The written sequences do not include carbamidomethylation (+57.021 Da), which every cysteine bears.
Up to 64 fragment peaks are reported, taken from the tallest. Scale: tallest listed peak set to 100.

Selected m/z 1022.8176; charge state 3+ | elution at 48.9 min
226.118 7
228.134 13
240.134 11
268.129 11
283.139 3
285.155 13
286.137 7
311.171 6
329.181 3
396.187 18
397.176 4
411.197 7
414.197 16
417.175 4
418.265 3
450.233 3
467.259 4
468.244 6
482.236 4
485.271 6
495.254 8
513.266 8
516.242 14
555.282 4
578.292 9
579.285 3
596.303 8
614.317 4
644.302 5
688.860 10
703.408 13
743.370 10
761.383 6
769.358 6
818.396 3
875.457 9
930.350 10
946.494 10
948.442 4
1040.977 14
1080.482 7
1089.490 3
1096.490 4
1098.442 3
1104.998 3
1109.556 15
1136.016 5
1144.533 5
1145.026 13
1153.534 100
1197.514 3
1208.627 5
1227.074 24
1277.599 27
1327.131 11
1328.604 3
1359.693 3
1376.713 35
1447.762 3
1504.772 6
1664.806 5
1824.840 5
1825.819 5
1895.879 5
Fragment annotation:
internal PQ: 226.118
internal VQ: 228.134
internal APA: 240.134
b3-H2O: 268.129
internal PQG: 283.139
internal GVQ: 285.155
b3: 286.137
internal QVT-H2O: 311.171
internal QVT: 329.181
b4-H2O: 396.187
b4-NH3: 397.176
internal PQGQ: 411.197
b4: 414.197
y4: 418.265
internal PQGQA: 482.236
a5: 485.271
b5-H2O: 495.254
b5: 513.266
y10(2+): 555.282
b6-H2O: 596.303
b6: 614.317
y13(2+): 688.860
y6: 703.408
b7-H2O: 743.370
b7: 761.383
y8: 875.457
y9: 946.494
y18(2+): 948.442
y20(2+): 1040.977
y21-NH3(2+): 1096.490
y21(2+): 1104.998
y10: 1109.556
y22-H2O(2+): 1144.533
y22-NH3(2+): 1145.026
y22(2+): 1153.534
y11: 1208.627
y23(2+): 1227.074
y24(2+): 1277.599
y25(2+): 1327.131
y13-NH3: 1359.693
y13: 1376.713
y14: 1447.762
y15: 1504.772
y16: 1664.806
y17: 1824.840
y18: 1895.879
Top hit: EGVQVTFPQGQACCGAPAVYAGDRETAVK
Confidence in the match: 99%
PTMs: only the fixed ones; Calculated mass: 3065.4335 Da; Explained intensity: 84%; Bond coverage: 19 of 28; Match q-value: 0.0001; Stretches of unproven order: E1-V3, G10-Q11, P17-A18, G22-D23, R24-E25, T26-K29

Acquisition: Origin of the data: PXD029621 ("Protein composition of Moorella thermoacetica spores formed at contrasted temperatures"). This sample is of Moorella thermoacetica ATCC 39073 origin. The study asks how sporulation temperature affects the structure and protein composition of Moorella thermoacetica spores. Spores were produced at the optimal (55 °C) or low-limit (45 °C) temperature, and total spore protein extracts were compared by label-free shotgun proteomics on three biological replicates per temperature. Sample conditions: strain: ATCC 39073; material: spores; treatment: sporulation at 55 °C; medium: meat liver agar; extract: total spore protein extract. Cleaved with trypsin. Precursors were fragmented using HCD; instrument: Exactive Plus.